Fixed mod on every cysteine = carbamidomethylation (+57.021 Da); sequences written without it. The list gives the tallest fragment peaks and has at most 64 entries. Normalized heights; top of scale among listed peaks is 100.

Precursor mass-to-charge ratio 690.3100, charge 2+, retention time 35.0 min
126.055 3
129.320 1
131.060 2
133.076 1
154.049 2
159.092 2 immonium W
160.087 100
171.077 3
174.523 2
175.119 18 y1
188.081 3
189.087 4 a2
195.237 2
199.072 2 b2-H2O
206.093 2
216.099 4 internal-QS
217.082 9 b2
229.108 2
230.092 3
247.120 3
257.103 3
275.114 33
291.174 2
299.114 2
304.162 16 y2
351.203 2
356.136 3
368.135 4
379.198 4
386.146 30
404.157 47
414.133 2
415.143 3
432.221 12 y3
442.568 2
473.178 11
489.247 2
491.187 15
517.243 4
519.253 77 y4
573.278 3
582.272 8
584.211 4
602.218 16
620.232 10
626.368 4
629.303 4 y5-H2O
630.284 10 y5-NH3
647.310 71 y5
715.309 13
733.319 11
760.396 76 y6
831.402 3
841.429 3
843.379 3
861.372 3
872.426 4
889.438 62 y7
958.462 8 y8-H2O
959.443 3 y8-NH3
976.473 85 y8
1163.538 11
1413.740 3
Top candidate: SEWSELQSQER via the M+1 peak (good)
Modifications: none; Cleavages seen: 9 of 10; Measured neutral mass: 1378.605 Da (M+1 peak); Order taken from the database: S1-E2

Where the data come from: Source species: Homo sapiens. Digestion enzyme: trypsin. Frag. method: HCD.